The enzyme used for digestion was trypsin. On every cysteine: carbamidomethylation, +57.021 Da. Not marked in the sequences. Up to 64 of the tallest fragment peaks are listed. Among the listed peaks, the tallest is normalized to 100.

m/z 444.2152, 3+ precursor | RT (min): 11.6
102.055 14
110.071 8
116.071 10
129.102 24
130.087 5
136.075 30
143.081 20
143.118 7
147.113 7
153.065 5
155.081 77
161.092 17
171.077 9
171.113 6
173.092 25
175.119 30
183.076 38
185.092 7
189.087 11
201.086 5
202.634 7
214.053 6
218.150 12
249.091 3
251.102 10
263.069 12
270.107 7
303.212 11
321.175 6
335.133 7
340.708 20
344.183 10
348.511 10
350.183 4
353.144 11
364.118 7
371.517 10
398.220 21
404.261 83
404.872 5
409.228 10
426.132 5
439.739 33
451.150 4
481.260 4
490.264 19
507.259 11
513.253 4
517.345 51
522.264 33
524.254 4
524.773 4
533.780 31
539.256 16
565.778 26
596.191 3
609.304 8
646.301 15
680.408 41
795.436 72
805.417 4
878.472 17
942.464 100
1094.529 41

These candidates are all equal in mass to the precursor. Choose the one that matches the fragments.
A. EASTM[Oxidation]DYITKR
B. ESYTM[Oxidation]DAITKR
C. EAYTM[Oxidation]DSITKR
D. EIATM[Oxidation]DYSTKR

A
Totals of matched b and y ions: 13 for A, 5 for B, 7 for C and 4 for D.

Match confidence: 99%
Peaks accounted for: y7 at 942.464 | y3 at 404.261 | y6 at 795.436 | y4 at 517.345 | y5 at 680.408 | b2-H2O at 183.076 | y8^2 at 522.264 | y9-CH4SO^2 at 533.780 | imm. Y at 136.075 | y1 at 175.119 | y9^2 at 565.778 | a2 at 173.092 | y6^2 at 398.220 | y5^2 at 340.708 | y8-CH4SO^2 at 490.264 | internal ST-CO at 161.092 | y7-CH4SO at 878.472 | a1 at 102.055 | internal M[Oxidation]D at 263.069 | y2 at 303.212 | internal ST at 189.087 | y8^3 at 348.511 | internal ST-H2O at 171.077 | y3^2 at 202.634 | b3-H2O at 270.107 | internal TM[Oxidation]D at 364.118 | internal M[Oxidation]DY at 426.132 | b2 at 201.086 | y8-H2O^2 at 513.253 | internal STM[Oxidation]D at 451.150 | internal TM[Oxidation] at 249.091